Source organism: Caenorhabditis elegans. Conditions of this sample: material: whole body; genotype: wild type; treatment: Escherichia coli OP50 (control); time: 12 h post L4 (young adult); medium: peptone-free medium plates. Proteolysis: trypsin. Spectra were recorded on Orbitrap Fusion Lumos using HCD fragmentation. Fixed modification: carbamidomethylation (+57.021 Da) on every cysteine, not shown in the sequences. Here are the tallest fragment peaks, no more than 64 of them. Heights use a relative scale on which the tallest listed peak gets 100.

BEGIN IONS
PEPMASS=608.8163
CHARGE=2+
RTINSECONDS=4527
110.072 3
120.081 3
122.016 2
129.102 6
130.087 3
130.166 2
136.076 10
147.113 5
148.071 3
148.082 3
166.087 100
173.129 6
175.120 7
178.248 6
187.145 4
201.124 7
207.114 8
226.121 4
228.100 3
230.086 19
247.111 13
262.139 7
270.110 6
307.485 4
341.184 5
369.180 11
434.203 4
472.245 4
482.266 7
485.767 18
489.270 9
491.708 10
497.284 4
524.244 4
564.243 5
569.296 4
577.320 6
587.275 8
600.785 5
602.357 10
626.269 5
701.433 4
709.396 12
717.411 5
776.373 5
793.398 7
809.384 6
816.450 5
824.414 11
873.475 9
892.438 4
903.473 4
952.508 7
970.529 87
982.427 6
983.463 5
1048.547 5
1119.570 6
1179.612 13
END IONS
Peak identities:
970.529: y9
485.767: y9++
247.111: b2
369.180: int(PGDV)
602.357: y5
873.475: y8
489.270: y4
482.266: int(PGDVI)
262.139: y2
952.508: y9-H2O
129.102: y1-H2O
270.110: int(PGD)
816.450: y7
147.113: y1
701.433: y6
472.245: y4-NH3
130.087: y1-NH3
Peptide: VM[Oxidation]PGDVIQVDK 99%
Calculated monoisotopic mass: 1215.6169 Da; Explained intensity: 38%; Protein's organism: Caenorhabditis elegans; Stretches of unproven order: V1-M2, Q8-V9